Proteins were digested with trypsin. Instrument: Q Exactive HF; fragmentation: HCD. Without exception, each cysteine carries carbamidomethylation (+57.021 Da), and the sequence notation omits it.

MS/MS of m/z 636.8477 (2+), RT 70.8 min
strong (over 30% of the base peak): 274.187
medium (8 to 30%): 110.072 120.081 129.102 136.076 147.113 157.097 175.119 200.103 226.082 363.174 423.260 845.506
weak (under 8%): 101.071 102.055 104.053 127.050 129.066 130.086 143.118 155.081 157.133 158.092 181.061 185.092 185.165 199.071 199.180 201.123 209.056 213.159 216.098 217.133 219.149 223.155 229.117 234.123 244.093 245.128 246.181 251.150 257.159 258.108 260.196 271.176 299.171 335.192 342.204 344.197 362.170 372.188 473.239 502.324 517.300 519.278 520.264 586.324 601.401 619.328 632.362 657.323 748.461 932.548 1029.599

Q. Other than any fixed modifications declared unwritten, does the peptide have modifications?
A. The answer is no.

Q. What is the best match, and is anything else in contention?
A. ENPSPFVEILK [almost certain, 99%]

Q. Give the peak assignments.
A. 102.055 (a1), 120.081 (immonium F), 129.102 (y1-18), 130.086 (y1-17), 147.113 (y1), 216.098 (a2), 226.082 (b2-18), 244.093 (b2), 260.196 (y2), 342.204 (int(VEI)), 344.197 (int(PFV)), 423.260 (y7^2+), 473.239 (int(PFVE)), 502.324 (y4), 586.324 (int(PFVEI)), 657.323 (int(PSPFVE)), 748.461 (y6), 845.506 (y7), 932.548 (y8), 1029.599 (y9)

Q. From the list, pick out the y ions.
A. y1, y2, y4, y6, y7, y8 and y9.

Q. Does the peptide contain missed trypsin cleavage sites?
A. Missed cleavages: none.

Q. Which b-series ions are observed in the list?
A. b2.